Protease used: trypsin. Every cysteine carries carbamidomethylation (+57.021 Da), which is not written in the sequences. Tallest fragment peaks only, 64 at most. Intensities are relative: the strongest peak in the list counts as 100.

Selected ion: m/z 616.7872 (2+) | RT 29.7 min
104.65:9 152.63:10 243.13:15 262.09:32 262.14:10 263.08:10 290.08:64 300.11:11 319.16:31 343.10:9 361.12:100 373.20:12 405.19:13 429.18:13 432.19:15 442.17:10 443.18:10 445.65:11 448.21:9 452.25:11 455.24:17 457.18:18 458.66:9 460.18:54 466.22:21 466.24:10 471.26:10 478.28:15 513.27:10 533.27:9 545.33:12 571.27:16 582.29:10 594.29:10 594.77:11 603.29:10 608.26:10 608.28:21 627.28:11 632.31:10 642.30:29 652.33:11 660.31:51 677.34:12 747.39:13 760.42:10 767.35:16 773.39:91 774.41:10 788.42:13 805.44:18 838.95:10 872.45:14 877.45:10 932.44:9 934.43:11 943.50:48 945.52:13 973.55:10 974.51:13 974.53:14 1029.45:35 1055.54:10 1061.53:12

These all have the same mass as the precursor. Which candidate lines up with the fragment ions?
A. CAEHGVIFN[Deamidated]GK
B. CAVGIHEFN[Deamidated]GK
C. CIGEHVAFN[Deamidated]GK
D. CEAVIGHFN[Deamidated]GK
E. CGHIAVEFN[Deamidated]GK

Answer: D (CEAVIGHFN[Deamidated]GK). Totals of matched b and y ions: 6 for A, 4 for B, 6 for C, 12 for D and 4 for E.

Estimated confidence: probable, 85%
Fragment matches:
  262.09 a_2
  290.08 b_2
  319.16 y_3
  343.10 b_3-H2O
  361.12 b_3
  432.19 a_4
  442.17 b_4-H2O
  448.21 y_4-H2O
  457.18 int(GHFN[Deamidated])
  460.18 b_4
  466.22 y_4
  603.29 y_5
  608.28 prec-NH3++
  660.31 y_6
  767.35 b_7
  773.39 y_7
  872.45 y_8
  943.50 y_9
  1029.45 b_9